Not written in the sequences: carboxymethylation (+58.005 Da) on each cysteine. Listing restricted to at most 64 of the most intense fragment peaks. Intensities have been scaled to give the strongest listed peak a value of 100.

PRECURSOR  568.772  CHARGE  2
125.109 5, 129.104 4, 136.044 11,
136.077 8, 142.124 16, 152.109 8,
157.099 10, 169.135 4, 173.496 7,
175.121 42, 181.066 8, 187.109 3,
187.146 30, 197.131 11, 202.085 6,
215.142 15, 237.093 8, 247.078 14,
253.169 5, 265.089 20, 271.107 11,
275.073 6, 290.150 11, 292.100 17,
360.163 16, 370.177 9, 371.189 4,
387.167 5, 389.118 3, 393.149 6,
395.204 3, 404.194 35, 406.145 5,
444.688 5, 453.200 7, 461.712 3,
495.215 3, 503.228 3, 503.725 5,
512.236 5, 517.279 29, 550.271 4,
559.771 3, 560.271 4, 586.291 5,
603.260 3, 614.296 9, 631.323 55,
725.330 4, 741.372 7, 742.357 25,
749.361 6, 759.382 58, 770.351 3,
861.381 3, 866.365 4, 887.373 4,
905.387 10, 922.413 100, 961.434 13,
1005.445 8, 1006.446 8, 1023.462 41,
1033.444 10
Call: LTM(+31.99)QNLNDR
Conf.: about even, 60%
Runners-up: ITM(+31.99)QNLNDR [less likely, 30%]
Observed mass: 1135.529 Da
Peaks accounted for under the best match: 175.121 -> y1; 187.146 -> a2; 197.131 -> b2-H2O; 215.142 -> b2; 237.093 -> internal-TM(+31.99)-CO; 247.078 -> internal-TM(+31.99)-H2O; 265.089 -> internal-TM(+31.99); 290.150 -> y2; 292.100 -> internal-M(+31.99)Q; 360.163 -> b3-H2O; 371.189 -> y6-H2O++; 387.167 -> y3-NH3; 393.149 -> internal-TM(+31.99)Q; 404.194 -> y3; 406.145 -> internal-M(+31.99)QN; 453.200 -> y7-NH3++; 461.712 -> y7++; 503.228 -> y8-H2O++; 503.725 -> y8-NH3++; 512.236 -> y8++; 517.279 -> y4; 559.771 -> p-H2O++; 560.271 -> p-H2O++ isotope; 614.296 -> y5-NH3; 631.323 -> y5; 741.372 -> y6-H2O; 742.357 -> y6-NH3; 759.382 -> y6; 905.387 -> y7-NH3; 922.413 -> y7; 1005.445 -> y8-H2O; 1006.446 -> y8-NH3; 1023.462 -> y8

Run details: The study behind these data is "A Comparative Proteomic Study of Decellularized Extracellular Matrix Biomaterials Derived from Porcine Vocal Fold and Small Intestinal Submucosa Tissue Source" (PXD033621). Organism: Sus scrofa. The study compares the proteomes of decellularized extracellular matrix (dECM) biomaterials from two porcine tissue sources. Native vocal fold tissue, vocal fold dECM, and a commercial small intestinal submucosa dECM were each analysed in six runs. Conditions of this sample: material: small intestinal submucosa; treatment: decellularized (commercial). Enzymatic digestion was performed using trypsin. Instrument used: Orbitrap Fusion.